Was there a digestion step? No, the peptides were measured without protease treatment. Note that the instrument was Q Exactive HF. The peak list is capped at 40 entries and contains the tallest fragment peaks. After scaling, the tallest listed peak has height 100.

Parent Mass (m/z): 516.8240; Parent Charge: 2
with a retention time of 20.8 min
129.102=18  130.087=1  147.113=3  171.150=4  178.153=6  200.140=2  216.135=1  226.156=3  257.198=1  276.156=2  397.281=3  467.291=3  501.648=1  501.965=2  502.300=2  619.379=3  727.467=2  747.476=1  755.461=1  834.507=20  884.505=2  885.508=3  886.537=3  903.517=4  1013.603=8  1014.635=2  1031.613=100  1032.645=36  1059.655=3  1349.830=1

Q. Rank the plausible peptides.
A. VVSKSGSLKK (near certain, 99%)

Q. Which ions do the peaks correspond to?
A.
- 129.102: y(1)-H2O
- 130.087: y(1)-NH3
- 147.113: y(1)
- 171.150: a(2)
- 257.198: y(2)-H2O
- 467.291: y(9)(2+)
- 619.379: y(6)
- 747.476: y(7)
- 834.507: y(8)
- 886.537: b(9)
- 1032.645: prec